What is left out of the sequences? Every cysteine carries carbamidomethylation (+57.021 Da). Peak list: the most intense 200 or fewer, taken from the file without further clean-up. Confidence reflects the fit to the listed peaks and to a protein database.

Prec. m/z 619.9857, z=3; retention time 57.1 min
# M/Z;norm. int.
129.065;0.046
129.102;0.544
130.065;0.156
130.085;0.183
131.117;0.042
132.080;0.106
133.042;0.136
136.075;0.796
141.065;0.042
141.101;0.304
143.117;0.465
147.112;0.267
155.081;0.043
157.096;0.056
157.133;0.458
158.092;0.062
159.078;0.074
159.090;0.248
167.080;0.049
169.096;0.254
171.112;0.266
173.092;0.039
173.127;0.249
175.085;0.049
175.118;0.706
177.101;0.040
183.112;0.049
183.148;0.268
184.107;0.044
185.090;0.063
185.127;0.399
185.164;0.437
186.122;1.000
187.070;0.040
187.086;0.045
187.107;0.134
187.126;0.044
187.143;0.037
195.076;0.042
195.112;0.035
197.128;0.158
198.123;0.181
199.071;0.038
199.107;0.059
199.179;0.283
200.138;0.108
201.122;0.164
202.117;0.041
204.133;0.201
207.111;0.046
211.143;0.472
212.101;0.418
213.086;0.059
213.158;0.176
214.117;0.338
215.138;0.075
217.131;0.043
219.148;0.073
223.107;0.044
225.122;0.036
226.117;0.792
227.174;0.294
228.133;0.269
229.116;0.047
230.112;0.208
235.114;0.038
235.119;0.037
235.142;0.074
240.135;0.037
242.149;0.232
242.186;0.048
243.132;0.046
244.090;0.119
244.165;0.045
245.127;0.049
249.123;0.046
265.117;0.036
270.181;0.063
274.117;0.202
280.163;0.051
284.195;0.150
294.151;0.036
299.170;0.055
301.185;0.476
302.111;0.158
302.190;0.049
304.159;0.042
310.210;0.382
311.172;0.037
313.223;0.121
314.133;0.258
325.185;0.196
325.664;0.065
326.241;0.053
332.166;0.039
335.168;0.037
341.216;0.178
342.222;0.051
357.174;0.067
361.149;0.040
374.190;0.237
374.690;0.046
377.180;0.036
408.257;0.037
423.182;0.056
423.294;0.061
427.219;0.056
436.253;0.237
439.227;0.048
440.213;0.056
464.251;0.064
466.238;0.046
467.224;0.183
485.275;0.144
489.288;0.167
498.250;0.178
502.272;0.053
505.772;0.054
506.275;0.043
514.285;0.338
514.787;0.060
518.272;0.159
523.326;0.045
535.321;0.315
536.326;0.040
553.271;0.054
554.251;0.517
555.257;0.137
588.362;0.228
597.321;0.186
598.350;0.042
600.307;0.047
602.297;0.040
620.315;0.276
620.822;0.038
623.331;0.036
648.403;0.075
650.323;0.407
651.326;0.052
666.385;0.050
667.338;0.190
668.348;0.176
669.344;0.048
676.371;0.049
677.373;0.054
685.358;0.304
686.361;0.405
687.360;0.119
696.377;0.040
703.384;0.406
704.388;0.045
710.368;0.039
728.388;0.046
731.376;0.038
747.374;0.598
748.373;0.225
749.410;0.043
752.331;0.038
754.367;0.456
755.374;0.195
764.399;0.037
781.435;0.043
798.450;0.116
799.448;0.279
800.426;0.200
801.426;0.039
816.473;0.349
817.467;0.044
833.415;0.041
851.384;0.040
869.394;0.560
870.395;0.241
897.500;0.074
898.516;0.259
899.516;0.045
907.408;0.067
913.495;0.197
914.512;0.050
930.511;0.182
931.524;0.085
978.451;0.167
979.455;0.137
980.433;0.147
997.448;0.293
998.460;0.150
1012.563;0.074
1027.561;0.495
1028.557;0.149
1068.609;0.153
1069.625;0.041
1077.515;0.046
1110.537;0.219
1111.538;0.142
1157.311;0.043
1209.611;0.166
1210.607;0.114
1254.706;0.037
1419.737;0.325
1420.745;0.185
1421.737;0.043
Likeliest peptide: ALVPTDLAVACPPGTYGR
ID confidence: 90%
Modified residues: only the fixed ones
Elemental formula: C82H132N22O25S
Theoretical neutral mass: 1856.9455 Da
Backbone bonds with an ion: 9 of 17
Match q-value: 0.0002
Observed mass: 1856.935 Da
Explained peaks:
* 175.118 = y1
* 553.271 = y5
* 650.323 = y6
* 325.664 = y6(2+)
* 747.374 = y7
* 374.190 = y7(2+)
* 907.408 = y8
* 1077.515 = y10
* 185.127 = b2
* 284.195 = b3
* 597.321 = b6
* 781.435 = b8
* 158.092 = y1-17
* 157.133 = a2
* 133.042 = imm C(cam)
* 136.075 = imm Y
* 374.690 = y7(2+) 13C
* 651.326 = y6 13C
* 748.373 = y7 13C

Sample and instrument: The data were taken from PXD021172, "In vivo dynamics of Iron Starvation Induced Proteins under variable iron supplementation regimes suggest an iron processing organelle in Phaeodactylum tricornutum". Material from Phaeodactylum tricornutum was analysed. Conditions of this sample: material: cells. Protease: trypsin. Tandem mass spectra were obtained on Q Exactive Plus.